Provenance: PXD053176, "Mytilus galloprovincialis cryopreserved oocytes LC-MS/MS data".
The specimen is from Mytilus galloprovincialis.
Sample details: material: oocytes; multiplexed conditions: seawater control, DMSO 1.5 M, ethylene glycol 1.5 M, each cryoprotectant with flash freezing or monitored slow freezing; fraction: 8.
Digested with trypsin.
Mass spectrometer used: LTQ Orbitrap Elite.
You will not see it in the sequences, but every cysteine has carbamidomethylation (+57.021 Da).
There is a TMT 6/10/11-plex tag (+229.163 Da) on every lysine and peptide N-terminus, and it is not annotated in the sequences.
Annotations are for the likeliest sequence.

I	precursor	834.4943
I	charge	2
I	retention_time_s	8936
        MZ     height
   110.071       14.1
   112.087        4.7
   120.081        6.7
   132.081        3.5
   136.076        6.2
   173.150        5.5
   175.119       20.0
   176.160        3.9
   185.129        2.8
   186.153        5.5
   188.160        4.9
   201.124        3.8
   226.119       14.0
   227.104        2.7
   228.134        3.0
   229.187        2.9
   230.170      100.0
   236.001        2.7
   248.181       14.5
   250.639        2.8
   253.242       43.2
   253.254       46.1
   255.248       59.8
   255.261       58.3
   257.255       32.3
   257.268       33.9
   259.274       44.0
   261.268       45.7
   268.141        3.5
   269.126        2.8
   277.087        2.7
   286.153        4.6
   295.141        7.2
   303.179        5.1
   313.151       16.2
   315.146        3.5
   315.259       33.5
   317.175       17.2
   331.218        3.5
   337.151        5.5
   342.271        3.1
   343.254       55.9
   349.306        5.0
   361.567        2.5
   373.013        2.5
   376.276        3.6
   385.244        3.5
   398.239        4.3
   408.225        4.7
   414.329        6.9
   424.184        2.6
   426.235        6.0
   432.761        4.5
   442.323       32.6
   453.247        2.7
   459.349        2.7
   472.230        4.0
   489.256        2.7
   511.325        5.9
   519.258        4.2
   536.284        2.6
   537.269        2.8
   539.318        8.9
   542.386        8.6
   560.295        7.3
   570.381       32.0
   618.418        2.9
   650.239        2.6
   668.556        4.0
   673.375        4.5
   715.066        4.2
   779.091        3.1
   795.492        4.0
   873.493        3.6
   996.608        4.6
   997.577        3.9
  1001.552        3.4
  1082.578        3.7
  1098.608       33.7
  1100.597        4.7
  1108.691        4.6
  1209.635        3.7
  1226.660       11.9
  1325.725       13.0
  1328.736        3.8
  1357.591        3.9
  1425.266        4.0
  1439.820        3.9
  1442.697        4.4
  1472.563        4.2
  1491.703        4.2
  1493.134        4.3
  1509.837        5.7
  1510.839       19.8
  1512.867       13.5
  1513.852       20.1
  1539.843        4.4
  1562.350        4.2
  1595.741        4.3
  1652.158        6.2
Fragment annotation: 175.119 [y1]; 303.179 [y2]; 489.256 [y3]; 560.295 [y4]; 673.375 [y5]; 873.493 [y7]; 1001.552 [y8]; 1098.608 [y9]; 1226.660 [y10]; 1325.725 [y11]; 343.254 [b1]; 442.323 [b2]; 570.381 [b3]; 795.492 [b5]; 1108.691 [b8]; 286.153 [y2-NH3]; 472.230 [y3-NH3]; 1209.635 [y10-NH3]; 315.259 [a1]; 414.329 [a2]; 542.386 [a3]; 295.141 [int PQS-H2O]; 313.151 [int PQS]; 385.244 [int SLLA]; 426.235 [int PQSL]; 453.247 [int VQPQ]; 539.318 [int PQSLL]; 112.087 [imm. R-NH3]; 230.170 [cleaved tag]
Top candidate: LVQPQSLLAWQR (99%)
PTMs: only the fixed ones
Formula: C74[13C]4H127N20[15N]O19
Calculated monoisotopic mass: 1666.9722 Da
Mass error: +1.1 ppm
Explained intensity: 39%
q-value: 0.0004
Protein match: Phospholipase B-like (AM593_02106, A0A3R5SMZ5)
Protein positions: 257-268
Order taken from the database: S6-L7